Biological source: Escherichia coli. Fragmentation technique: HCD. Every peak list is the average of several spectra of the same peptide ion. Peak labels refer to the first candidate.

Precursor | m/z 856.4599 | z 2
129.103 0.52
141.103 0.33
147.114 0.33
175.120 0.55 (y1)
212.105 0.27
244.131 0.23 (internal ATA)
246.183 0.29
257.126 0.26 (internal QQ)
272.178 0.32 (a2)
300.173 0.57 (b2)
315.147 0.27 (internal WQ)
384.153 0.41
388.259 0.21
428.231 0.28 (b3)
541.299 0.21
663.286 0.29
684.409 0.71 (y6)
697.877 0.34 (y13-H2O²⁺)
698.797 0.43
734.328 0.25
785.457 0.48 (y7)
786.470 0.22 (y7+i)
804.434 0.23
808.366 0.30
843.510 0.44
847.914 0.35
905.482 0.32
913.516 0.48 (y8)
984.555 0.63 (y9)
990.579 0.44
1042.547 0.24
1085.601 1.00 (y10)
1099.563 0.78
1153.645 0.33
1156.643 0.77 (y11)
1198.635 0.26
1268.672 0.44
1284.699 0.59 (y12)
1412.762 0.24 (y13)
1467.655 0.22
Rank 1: IWQQATAQTPALLDR
Assignment confidence: confident
Formula: C76H122N22O23
Monoisotopic mass: 1710.9053 Da
Explained intensity: 50%
Bond coverage: 9 of 14
Stretches of unproven order: I1-W2, P10-D14